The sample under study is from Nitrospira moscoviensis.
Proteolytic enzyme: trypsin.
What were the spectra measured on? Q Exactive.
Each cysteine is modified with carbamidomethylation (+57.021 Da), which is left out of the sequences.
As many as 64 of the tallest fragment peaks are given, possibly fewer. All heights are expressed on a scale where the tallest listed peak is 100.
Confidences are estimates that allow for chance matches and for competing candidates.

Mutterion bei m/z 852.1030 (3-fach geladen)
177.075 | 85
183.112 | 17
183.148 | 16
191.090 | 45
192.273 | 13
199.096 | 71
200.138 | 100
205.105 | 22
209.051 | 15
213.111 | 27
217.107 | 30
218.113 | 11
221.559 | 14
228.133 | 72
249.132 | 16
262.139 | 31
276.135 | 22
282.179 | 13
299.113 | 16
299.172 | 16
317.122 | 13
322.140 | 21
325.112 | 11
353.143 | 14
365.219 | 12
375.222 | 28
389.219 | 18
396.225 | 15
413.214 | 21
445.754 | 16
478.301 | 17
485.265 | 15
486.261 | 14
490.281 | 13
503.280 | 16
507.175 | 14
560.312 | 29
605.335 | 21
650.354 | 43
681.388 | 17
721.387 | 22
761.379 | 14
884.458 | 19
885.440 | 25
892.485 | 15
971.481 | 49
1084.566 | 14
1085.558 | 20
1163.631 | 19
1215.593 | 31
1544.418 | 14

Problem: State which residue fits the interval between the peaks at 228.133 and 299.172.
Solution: Observed 71.039, residue mass 71.037, matched to alanine (A).

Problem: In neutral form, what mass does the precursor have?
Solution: Multiplying (m/z − 1.00728) by 3 gives a neutral mass of 2553.287 Da.

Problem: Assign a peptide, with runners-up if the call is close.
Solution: NIANPIATIASAAMMLSYAFQLDK - 0.99

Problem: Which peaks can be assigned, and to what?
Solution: 200.138 is a2+; 228.133 is b2+; 262.139 is y2+; 276.135 is FQ internal; 282.179 is PIA internal; 299.172 is b3+; 322.140 is SYA internal; 375.222 is y3+; 389.219 is FQL internal; 396.225 is IANP internal; 413.214 is b4+; 485.265 is y4-H2O+; 486.261 is y4-NH3+; 503.280 is y4+; 605.335 is b6-H2O+; 650.354 is y5+; 721.387 is y6+; 884.458 is y7+; 971.481 is y8+; 1084.566 is y9+; 1215.593 is y10+

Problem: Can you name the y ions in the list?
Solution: y2, y3, y4, y5, y6, y7, y8, y9 and y10.

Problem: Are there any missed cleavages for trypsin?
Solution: Count: 0.

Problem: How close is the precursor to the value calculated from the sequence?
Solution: Calculated m/z 852.1063 implies an error of -3.9 ppm.